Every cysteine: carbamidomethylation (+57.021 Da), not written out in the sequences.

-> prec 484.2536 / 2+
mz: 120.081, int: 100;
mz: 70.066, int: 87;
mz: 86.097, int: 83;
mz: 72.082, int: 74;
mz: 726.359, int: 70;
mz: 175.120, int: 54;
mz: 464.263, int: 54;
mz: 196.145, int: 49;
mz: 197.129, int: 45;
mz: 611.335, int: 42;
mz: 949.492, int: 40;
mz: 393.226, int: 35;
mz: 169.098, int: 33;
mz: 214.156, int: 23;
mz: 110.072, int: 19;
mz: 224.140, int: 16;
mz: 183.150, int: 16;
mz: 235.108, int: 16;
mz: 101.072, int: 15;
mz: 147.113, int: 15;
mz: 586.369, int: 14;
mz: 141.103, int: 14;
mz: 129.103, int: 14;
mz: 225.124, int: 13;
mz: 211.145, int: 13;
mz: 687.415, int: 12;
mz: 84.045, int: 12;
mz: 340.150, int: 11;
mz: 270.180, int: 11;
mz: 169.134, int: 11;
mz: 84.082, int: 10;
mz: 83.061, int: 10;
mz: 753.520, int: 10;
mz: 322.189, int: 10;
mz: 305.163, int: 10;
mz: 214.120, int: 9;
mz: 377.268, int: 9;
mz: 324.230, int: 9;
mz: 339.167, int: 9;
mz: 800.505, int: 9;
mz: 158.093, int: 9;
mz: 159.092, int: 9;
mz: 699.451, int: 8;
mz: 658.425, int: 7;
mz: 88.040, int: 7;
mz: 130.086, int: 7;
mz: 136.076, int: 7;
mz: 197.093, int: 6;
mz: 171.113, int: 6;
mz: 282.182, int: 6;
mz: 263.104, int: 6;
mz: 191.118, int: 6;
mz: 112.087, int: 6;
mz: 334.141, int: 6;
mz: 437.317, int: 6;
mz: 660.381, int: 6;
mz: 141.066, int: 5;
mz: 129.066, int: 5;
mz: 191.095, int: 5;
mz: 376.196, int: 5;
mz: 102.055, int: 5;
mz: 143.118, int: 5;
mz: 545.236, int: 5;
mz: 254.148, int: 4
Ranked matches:
1) QLDFAAFR (99%)
PTMs: none | Monoisotopic mass: 966.4923 Da | Share of listed intensity explained: 49% | Backbone bonds with an ion: 6 of 7 | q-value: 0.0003 | Source protein: Serine hydroxymethyltransferase (glyA1, A0ABY3YXY0) | Order not fixed by the main ion series: Q1-L2
Peak annotations: immonium Q-NH3 at 84.05, immonium L/I at 86.10, immonium D at 88.04, a1+ at 101.07, immonium R-NH3 at 112.09, immonium F at 120.08, y1-NH3+ at 158.09, y1+ at 175.12, a2+ at 214.16, b2-H2O+ at 224.14, b2-NH3+ at 225.12, internal DF-CO at 235.11, internal DF at 263.10, y2-NH3+ at 305.16, y2+ at 322.19, internal DFA at 334.14, b3-H2O+ at 339.17, b3-NH3+ at 340.15, y3-NH3+ at 376.20, y3+ at 393.23, y4+ at 464.26, y5+ at 611.34, y6+ at 726.36

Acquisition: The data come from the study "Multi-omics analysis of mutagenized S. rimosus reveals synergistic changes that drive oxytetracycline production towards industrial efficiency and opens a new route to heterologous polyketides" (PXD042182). This sample is of Streptomyces rimosus subsp. rimosus origin. Sample details: material: cells. The digestion used trypsin. Run on Q Exactive HF. The peak lists were processed by MaxQuant, which moves fragments of known charge to their 1+ m/z.